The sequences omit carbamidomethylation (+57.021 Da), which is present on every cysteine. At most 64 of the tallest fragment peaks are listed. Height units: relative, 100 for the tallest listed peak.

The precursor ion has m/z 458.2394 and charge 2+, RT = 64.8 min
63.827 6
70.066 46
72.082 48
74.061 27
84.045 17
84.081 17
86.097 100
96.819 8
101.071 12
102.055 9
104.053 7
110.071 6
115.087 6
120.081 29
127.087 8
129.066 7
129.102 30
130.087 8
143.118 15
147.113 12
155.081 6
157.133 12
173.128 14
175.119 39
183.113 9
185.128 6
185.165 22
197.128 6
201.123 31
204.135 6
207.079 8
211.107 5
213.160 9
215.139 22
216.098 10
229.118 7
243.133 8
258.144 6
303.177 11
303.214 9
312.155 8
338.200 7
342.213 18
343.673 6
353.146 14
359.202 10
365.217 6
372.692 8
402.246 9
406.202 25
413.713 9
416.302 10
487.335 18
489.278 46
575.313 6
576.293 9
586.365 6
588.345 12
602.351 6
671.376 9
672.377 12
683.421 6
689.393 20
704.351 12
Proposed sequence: [Gln->pyro-Glu]-QEGMALKR (confident, 99%)
Modifications: cyclisation to pyroglutamate on the N-terminus
Error: -0.2 ppm
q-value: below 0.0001
Order not fixed by the main ion series: Q1-E2, G3-M4
Ions assigned:
63.827 6 n/a
70.066 46 n/a
72.082 48 n/a
74.061 27 n/a
84.045 17 a1
84.081 17 imm. K-NH3
86.097 100 imm. L/I
96.819 8 n/a
101.071 12 imm. Q
102.055 9 imm. E
104.053 7 imm. M
110.071 6 n/a
115.087 6 n/a
120.081 29 n/a
127.087 8 n/a
129.066 7 n/a
129.102 30 n/a
130.087 8 n/a
143.118 15 n/a
147.113 12 n/a
155.081 6 n/a
157.133 12 n/a
173.128 14 n/a
175.119 39 y1
183.113 9 n/a
185.128 6 n/a
185.165 22 n/a
197.128 6 n/a
201.123 31 n/a
204.135 6 n/a
207.079 8 n/a
211.107 5 n/a
213.160 9 n/a
215.139 22 n/a
216.098 10 n/a
229.118 7 n/a
243.133 8 n/a
258.144 6 n/a
303.177 11 n/a
303.214 9 y2
312.155 8 n/a
338.200 7 y6++
342.213 18 n/a
343.673 6 n/a
353.146 14 n/a
359.202 10 n/a
365.217 6 n/a
372.692 8 n/a
402.246 9 n/a
406.202 25 n/a
413.713 9 n/a
416.302 10 y3
487.335 18 y4
489.278 46 n/a
575.313 6 n/a
576.293 9 n/a
586.365 6 n/a
588.345 12 n/a
602.351 6 n/a
671.376 9 n/a
672.377 12 n/a
683.421 6 n/a
689.393 20 n/a
704.351 12 n/a

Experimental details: Sample conditions: organism: Synechococcus; treatment: cyanophage infection. The protease used was trypsin. These are HCD spectra acquired on Q Exactive.